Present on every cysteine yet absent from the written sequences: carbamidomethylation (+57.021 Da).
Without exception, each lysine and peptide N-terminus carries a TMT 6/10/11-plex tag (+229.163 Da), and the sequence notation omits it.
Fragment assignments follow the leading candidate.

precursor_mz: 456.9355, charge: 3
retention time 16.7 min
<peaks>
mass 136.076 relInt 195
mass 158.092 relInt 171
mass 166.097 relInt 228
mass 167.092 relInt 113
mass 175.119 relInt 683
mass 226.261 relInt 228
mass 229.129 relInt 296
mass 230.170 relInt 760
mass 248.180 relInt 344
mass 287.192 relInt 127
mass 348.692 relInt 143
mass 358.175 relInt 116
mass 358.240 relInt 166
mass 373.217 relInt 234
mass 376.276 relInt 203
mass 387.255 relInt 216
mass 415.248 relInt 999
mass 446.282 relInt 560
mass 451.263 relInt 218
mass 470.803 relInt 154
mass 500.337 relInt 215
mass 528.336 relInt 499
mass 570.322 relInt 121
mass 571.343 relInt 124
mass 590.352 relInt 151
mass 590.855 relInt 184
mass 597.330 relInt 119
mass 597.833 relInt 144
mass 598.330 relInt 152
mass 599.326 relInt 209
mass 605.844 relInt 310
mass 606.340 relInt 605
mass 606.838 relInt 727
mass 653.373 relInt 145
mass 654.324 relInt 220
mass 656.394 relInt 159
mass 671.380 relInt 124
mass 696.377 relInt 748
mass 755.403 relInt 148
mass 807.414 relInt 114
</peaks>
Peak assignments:
y1 +R: 175.119
y3 +PT: 373.217
b1 +G: 287.192
b2 +Q: 415.248
b3 +L: 528.336
b4 +Q: 656.394
b9^2: 597.833
y1-NH3: 158.092
y5-H2O: 598.330
y5-NH3: 599.326
y6-NH3: 696.377
y6-NH3^2: 348.692
a2: 387.255
a3: 500.337
parent-NH3^3: 451.263
cleaved tag: 230.170
Likeliest peptide: GQLQPSRPTR [0.99]
Modifications: only the fixed ones
Elemental formula: C55[13C]4H102N19[15N]O17
Precursor mass error: +0.8 ppm
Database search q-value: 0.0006
Protein's organism: Homo sapiens
Observed mass: 1367.785 Da
Residues the ladder does not order: P5-R7, P8-T9

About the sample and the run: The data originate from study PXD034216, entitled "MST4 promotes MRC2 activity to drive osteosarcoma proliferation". Organism(s): Homo sapiens. Sample details: strain: SaOS-2; material: osteosarcoma cells; tmt mix: MST4 overexpression and empty vector control, three replicates each. Peptides were generated by digestion with trypsin. How were the spectra acquired? On Orbitrap Fusion, using HCD.